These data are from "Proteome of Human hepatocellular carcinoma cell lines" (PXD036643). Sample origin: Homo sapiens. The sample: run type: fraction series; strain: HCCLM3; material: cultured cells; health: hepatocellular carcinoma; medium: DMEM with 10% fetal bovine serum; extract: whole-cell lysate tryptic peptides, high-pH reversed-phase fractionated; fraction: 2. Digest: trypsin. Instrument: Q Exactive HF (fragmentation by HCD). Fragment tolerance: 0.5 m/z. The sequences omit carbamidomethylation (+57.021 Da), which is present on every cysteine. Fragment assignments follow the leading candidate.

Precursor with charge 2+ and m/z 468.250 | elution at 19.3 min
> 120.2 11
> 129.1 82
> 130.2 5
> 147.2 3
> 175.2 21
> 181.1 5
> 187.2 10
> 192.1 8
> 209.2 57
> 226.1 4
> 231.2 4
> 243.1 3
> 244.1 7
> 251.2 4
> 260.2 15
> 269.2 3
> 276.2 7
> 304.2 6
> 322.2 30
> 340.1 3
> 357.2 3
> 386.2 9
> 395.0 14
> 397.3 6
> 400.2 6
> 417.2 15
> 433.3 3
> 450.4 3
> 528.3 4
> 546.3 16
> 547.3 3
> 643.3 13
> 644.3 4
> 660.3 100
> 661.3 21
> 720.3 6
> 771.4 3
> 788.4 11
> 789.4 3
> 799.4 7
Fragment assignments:
175.2 → y_1
304.2 → y_2
417.2 → y_3
546.3 → y_4
660.3 → y_5
788.4 → y_6
395.0 → y_6^2
276.2 → b_2
260.2 → b_4^2
400.2 → y_3-NH3
528.3 → y_4-H2O
643.3 → y_5-NH3
771.4 → y_6-NH3
547.3 → y_4 iso1
644.3 → y_5-NH3 iso1
661.3 → y_5 iso1
789.4 → y_6 iso1
Candidates, best first:
* FKNELER (confidence 90%)
* EIFRNEK (confidence 5%)
The fragments do not clearly separate these candidates.
PTMs: none | Formula: C41H66N12O13 | Share of listed intensity explained: 48%